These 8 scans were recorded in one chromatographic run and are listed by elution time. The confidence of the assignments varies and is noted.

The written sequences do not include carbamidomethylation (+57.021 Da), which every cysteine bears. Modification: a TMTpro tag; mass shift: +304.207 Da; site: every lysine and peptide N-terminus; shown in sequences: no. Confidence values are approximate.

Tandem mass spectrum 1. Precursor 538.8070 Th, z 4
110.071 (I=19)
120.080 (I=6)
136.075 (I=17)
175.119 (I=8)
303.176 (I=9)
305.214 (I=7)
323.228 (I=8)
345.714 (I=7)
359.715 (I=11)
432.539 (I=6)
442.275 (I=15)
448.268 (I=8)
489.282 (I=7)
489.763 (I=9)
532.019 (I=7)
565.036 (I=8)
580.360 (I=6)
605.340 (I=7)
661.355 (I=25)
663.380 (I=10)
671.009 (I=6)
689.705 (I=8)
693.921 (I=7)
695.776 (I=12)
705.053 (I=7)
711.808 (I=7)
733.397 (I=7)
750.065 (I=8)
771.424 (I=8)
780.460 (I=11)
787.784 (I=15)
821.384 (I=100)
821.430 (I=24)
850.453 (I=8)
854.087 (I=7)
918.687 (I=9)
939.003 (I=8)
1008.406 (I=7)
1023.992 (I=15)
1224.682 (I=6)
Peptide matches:
1. HYLLPPIHEVIHSHR | 60%
Annotated peaks:
110.071 (I=19) = immonium H
120.080 (I=6) = none
136.075 (I=17) = immonium Y
175.119 (I=8) = y1
303.176 (I=9) = b2++
305.214 (I=7) = whole tag
323.228 (I=8) = none
345.714 (I=7) = none
359.715 (I=11) = b3++
432.539 (I=6) = none
442.275 (I=15) = b1
448.268 (I=8) = none
489.282 (I=7) = none
489.763 (I=9) = none
532.019 (I=7) = none
565.036 (I=8) = none
580.360 (I=6) = none
605.340 (I=7) = b2
661.355 (I=25) = y11++
663.380 (I=10) = none
671.009 (I=6) = none
689.705 (I=8) = none
693.921 (I=7) = none
695.776 (I=12) = none
705.053 (I=7) = none
711.808 (I=7) = none
733.397 (I=7) = none
750.065 (I=8) = none
771.424 (I=8) = none
780.460 (I=11) = none
787.784 (I=15) = none
821.384 (I=100) = none
821.430 (I=24) = none
850.453 (I=8) = none
854.087 (I=7) = none
918.687 (I=9) = none
939.003 (I=8) = none
1008.406 (I=7) = none
1023.992 (I=15) = none
1224.682 (I=6) = y10

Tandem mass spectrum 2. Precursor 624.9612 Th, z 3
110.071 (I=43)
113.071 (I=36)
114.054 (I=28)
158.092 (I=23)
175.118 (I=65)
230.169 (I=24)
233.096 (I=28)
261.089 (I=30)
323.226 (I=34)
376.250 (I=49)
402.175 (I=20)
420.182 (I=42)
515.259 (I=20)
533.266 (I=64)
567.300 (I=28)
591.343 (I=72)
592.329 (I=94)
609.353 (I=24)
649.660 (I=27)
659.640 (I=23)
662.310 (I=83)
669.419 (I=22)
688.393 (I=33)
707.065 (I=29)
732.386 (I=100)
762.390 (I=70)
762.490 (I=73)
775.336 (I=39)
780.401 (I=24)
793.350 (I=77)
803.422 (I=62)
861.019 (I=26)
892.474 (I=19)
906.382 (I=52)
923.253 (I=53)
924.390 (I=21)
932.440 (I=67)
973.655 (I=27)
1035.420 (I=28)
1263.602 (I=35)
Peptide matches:
1. ASER[+0.9840]AEMM[+15.9949]ELNDR | 35%
Annotated peaks:
110.071 (I=43) = none
113.071 (I=36) = none
114.054 (I=28) = none
158.092 (I=23) = y1-NH3
175.118 (I=65) = y1
230.169 (I=24) = none
233.096 (I=28) = none
261.089 (I=30) = none
323.226 (I=34) = none
376.250 (I=49) = b1
402.175 (I=20) = none
420.182 (I=42) = none
515.259 (I=20) = none
533.266 (I=64) = none
567.300 (I=28) = none
591.343 (I=72) = none
592.329 (I=94) = b3
609.353 (I=24) = none
649.660 (I=27) = none
659.640 (I=23) = none
662.310 (I=83) = none
669.419 (I=22) = none
688.393 (I=33) = none
707.065 (I=29) = none
732.386 (I=100) = b4-NH3
762.390 (I=70) = none
762.490 (I=73) = none
775.336 (I=39) = y6-H2O
780.401 (I=24) = none
793.350 (I=77) = y6
803.422 (I=62) = b5-NH3
861.019 (I=26) = none
892.474 (I=19) = none
906.382 (I=52) = y7-H2O
923.253 (I=53) = none
924.390 (I=21) = y7
932.440 (I=67) = none
973.655 (I=27) = none
1035.420 (I=28) = y8-H2O
1263.602 (I=35) = none

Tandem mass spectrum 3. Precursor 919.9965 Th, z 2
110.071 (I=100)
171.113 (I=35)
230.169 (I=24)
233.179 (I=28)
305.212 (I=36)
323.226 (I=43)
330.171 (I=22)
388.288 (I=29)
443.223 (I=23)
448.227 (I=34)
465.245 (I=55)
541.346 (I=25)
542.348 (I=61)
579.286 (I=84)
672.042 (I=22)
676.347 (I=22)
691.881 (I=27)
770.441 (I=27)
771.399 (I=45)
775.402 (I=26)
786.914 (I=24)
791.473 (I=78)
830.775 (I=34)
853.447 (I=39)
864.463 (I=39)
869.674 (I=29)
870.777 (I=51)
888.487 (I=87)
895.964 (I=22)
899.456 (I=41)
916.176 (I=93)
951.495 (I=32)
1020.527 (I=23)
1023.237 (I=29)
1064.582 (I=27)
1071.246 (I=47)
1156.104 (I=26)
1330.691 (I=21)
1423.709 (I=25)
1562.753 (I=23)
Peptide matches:
1. CNPVLCPWGK | 99%
Molecular formula: C70[13C]14H133N17[15N]4O20S2
Calculated monoisotopic mass: 1837.9828 Da
Bonds covered: 6 of 9
Cleavage: one end was not made by the enzyme
Annotated peaks:
110.071 (I=100) = none
171.113 (I=35) = none
230.169 (I=24) = none
233.179 (I=28) = none
305.212 (I=36) = whole tag
323.226 (I=43) = none
330.171 (I=22) = none
388.288 (I=29) = none
443.223 (I=23) = none
448.227 (I=34) = none
465.245 (I=55) = b1
541.346 (I=25) = none
542.348 (I=61) = none
579.286 (I=84) = b2
672.042 (I=22) = none
676.347 (I=22) = b3
691.881 (I=27) = none
770.441 (I=27) = none
771.399 (I=45) = none
775.402 (I=26) = b4
786.914 (I=24) = none
791.473 (I=78) = y4
830.775 (I=34) = none
853.447 (I=39) = none
864.463 (I=39) = none
869.674 (I=29) = none
870.777 (I=51) = none
888.487 (I=87) = b5
895.964 (I=22) = none
899.456 (I=41) = none
916.176 (I=93) = none
951.495 (I=32) = y5
1020.527 (I=23) = none
1023.237 (I=29) = none
1064.582 (I=27) = y6
1071.246 (I=47) = none
1156.104 (I=26) = none
1330.691 (I=21) = none
1423.709 (I=25) = none
1562.753 (I=23) = none

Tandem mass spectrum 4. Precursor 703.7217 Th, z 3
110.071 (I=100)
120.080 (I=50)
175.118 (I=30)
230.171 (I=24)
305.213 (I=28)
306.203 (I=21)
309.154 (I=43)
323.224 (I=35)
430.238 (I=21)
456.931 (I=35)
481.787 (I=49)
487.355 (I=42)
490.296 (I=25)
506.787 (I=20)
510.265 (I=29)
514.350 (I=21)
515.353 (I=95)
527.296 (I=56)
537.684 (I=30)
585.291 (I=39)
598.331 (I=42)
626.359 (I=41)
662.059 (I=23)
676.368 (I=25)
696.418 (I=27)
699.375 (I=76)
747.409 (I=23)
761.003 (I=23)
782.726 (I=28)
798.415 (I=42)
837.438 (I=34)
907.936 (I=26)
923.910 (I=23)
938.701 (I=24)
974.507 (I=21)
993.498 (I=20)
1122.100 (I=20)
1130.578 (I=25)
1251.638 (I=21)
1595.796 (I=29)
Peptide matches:
1. PLPPNVGFFHTAPPTGR | 90%
Molecular formula: C93[13C]7H150N24[15N]2O24
Calculated monoisotopic mass: 2108.1492 Da
Bonds covered: 7 of 16
Annotated peaks:
110.071 (I=100) = immonium H
120.080 (I=50) = immonium F
175.118 (I=30) = y1
230.171 (I=24) = none
305.213 (I=28) = whole tag
306.203 (I=21) = none
309.154 (I=43) = int(PPN)
323.224 (I=35) = none
430.238 (I=21) = y4
456.931 (I=35) = none
481.787 (I=49) = none
487.355 (I=42) = a2
490.296 (I=25) = none
506.787 (I=20) = none
510.265 (I=29) = y5-NH3
514.350 (I=21) = none
515.353 (I=95) = b2
527.296 (I=56) = y5
537.684 (I=30) = none
585.291 (I=39) = y11-H2O++
598.331 (I=42) = y6
626.359 (I=41) = none
662.059 (I=23) = none
676.368 (I=25) = none
696.418 (I=27) = none
699.375 (I=76) = y7
747.409 (I=23) = b11-H2O++
761.003 (I=23) = none
782.726 (I=28) = none
798.415 (I=42) = none
837.438 (I=34) = none
907.936 (I=26) = none
923.910 (I=23) = none
938.701 (I=24) = none
974.507 (I=21) = none
993.498 (I=20) = none
1122.100 (I=20) = none
1130.578 (I=25) = y10
1251.638 (I=21) = none
1595.796 (I=29) = none

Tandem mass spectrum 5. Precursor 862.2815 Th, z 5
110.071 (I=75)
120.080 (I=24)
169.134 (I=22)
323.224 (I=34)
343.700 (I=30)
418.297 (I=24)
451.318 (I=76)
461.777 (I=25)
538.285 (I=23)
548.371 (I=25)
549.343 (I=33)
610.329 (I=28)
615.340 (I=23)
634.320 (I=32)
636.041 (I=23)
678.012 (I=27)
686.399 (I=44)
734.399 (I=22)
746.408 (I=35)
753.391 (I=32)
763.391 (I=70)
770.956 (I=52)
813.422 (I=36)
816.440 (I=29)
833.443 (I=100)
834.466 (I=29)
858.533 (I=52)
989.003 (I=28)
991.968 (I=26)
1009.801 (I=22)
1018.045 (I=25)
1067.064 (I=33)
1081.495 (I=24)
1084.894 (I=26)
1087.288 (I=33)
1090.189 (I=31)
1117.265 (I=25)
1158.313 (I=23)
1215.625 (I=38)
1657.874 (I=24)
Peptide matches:
1. IMHFPTWVDLKGEDSVPDTVHHVVVPVNPK as its M+2 isotope | 60%
Annotated peaks:
110.071 (I=75) = immonium H
120.080 (I=24) = immonium F
169.134 (I=22) = none
323.224 (I=34) = none
343.700 (I=30) = b3++
418.297 (I=24) = b1
451.318 (I=76) = y1
461.777 (I=25) = none
538.285 (I=23) = none
548.371 (I=25) = y2
549.343 (I=33) = b2
610.329 (I=28) = none
615.340 (I=23) = none
634.320 (I=32) = none
636.041 (I=23) = none
678.012 (I=27) = none
686.399 (I=44) = b3
734.399 (I=22) = int(KGED)
746.408 (I=35) = none
753.391 (I=32) = none
763.391 (I=70) = none
770.956 (I=52) = none
813.422 (I=36) = none
816.440 (I=29) = none
833.443 (I=100) = none
834.466 (I=29) = none
858.533 (I=52) = y5
989.003 (I=28) = none
991.968 (I=26) = none
1009.801 (I=22) = none
1018.045 (I=25) = none
1067.064 (I=33) = none
1081.495 (I=24) = none
1084.894 (I=26) = none
1087.288 (I=33) = none
1090.189 (I=31) = none
1117.265 (I=25) = none
1158.313 (I=23) = y26+++
1215.625 (I=38) = none
1657.874 (I=24) = none

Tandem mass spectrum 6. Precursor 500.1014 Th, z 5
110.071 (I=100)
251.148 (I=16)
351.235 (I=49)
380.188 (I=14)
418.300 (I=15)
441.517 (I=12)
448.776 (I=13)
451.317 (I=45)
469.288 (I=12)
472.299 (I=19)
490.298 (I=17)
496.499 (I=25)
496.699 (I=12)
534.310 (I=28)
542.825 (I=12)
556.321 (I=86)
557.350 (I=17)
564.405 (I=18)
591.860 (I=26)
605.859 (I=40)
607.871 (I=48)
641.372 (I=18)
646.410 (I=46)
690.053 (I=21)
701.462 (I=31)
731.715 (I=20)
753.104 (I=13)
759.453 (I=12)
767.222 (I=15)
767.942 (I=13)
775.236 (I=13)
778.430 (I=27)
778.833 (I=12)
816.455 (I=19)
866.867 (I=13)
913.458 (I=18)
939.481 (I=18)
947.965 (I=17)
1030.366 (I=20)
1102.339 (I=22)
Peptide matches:
1. LIDLHTNVATAVLEHIK as its M+1 isotope | 99%
Molecular formula: C101[13C]14H193N25[15N]4O31
Calculated monoisotopic mass: 2494.4768 Da
Bonds covered: 11 of 16
Annotated peaks:
110.071 (I=100) = immonium H
251.148 (I=16) = int(LH)
351.235 (I=49) = y3++
380.188 (I=14) = none
418.300 (I=15) = b1
441.517 (I=12) = none
448.776 (I=13) = b5++
451.317 (I=45) = y1
469.288 (I=12) = none
472.299 (I=19) = y5++
490.298 (I=17) = b6-H2O++
496.499 (I=25) = p-NH3^5
496.699 (I=12) = p-NH3^5 isotope
534.310 (I=28) = none
542.825 (I=12) = none
556.321 (I=86) = b7++
557.350 (I=17) = y7++
564.405 (I=18) = y2
591.860 (I=26) = none
605.859 (I=40) = b8++
607.871 (I=48) = y8++
641.372 (I=18) = b9++
646.410 (I=46) = b3
690.053 (I=21) = none
701.462 (I=31) = y3
731.715 (I=20) = none
753.104 (I=13) = none
759.453 (I=12) = none
767.222 (I=15) = none
767.942 (I=13) = b12-H2O++
775.236 (I=13) = none
778.430 (I=27) = none
778.833 (I=12) = none
816.455 (I=19) = none
866.867 (I=13) = none
913.458 (I=18) = none
939.481 (I=18) = none
947.965 (I=17) = none
1030.366 (I=20) = none
1102.339 (I=22) = none

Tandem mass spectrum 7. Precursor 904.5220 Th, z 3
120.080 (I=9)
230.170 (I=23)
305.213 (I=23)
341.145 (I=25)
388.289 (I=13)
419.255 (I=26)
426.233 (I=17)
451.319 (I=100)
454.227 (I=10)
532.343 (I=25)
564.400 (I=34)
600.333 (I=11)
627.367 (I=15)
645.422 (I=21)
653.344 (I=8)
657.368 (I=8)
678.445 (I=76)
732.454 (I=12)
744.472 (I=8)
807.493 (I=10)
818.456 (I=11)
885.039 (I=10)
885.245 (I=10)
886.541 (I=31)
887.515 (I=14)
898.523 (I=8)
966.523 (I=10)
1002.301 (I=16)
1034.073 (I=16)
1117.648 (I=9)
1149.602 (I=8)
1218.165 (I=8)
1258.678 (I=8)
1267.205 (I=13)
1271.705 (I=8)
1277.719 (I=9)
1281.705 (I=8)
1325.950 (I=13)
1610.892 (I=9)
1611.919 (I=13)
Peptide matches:
1. NLISPDLGVVFLNVPENLK + a sodium ion in place of a proton (+21.982 Da) (site open) | 90%
Annotated peaks:
120.080 (I=9) = immonium F
230.170 (I=23) = none
305.213 (I=23) = whole tag
341.145 (I=25) = int(PEN)
388.289 (I=13) = none
419.255 (I=26) = b1
426.233 (I=17) = none
451.319 (I=100) = y1
454.227 (I=10) = int(PENL)
532.343 (I=25) = b2
564.400 (I=34) = y2
600.333 (I=11) = none
627.367 (I=15) = none
645.422 (I=21) = b3
653.344 (I=8) = none
657.368 (I=8) = none
678.445 (I=76) = y3
732.454 (I=12) = b4
744.472 (I=8) = none
807.493 (I=10) = y4
818.456 (I=11) = none
885.039 (I=10) = none
885.245 (I=10) = none
886.541 (I=31) = y5-H2O
887.515 (I=14) = y5-NH3
898.523 (I=8) = p-H2O+++
966.523 (I=10) = b6
1002.301 (I=16) = none
1034.073 (I=16) = y16++
1117.648 (I=9) = y7
1149.602 (I=8) = none
1218.165 (I=8) = none
1258.678 (I=8) = none
1267.205 (I=13) = none
1271.705 (I=8) = none
1277.719 (I=9) = none
1281.705 (I=8) = none
1325.950 (I=13) = none
1610.892 (I=9) = none
1611.919 (I=13) = none

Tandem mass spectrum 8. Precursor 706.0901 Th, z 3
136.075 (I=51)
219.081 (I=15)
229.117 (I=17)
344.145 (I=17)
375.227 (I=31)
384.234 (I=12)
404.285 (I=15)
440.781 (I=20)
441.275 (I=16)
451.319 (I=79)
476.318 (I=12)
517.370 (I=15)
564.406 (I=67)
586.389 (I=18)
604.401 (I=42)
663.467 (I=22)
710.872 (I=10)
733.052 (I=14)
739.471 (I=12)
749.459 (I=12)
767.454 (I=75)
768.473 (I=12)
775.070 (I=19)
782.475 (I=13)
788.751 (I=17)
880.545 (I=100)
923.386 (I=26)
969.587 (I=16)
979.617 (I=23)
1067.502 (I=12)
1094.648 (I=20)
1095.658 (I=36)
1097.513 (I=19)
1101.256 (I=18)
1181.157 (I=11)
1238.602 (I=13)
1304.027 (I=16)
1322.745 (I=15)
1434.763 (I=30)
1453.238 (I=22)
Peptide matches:
1. VISYLVDLDMVLK | 99%
Molecular formula: C86[13C]14H168N16[15N]4O26S
Calculated monoisotopic mass: 2115.2510 Da
Bonds covered: 11 of 12
Cleavage: one end was not made by the enzyme
Annotated peaks:
136.075 (I=51) = immonium Y
219.081 (I=15) = none
229.117 (I=17) = int(DL)
344.145 (I=17) = int(DLD)
375.227 (I=31) = none
384.234 (I=12) = none
404.285 (I=15) = b1
440.781 (I=20) = none
441.275 (I=16) = int(LVDL)
451.319 (I=79) = y1
476.318 (I=12) = none
517.370 (I=15) = b2
564.406 (I=67) = y2
586.389 (I=18) = b3-H2O
604.401 (I=42) = b3
663.467 (I=22) = y3
710.872 (I=10) = none
733.052 (I=14) = none
739.471 (I=12) = a4
749.459 (I=12) = b4-H2O
767.454 (I=75) = b4
768.473 (I=12) = none
775.070 (I=19) = none
782.475 (I=13) = none
788.751 (I=17) = none
880.545 (I=100) = b5
923.386 (I=26) = none
969.587 (I=16) = none
979.617 (I=23) = b6
1067.502 (I=12) = none
1094.648 (I=20) = b7
1095.658 (I=36) = none
1097.513 (I=19) = none
1101.256 (I=18) = none
1181.157 (I=11) = none
1238.602 (I=13) = none
1304.027 (I=16) = none
1322.745 (I=15) = b9
1434.763 (I=30) = none
1453.238 (I=22) = none

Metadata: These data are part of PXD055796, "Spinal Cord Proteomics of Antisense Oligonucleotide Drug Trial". Sample origin: Homo sapiens. Experimental condition: run type: fraction series; material: spinal cord tissue; extract: high-pH reversed-phase peptide fraction; fraction: 28. Protease: trypsin. MS/MS on Orbitrap Astral, fragmentation by HCD.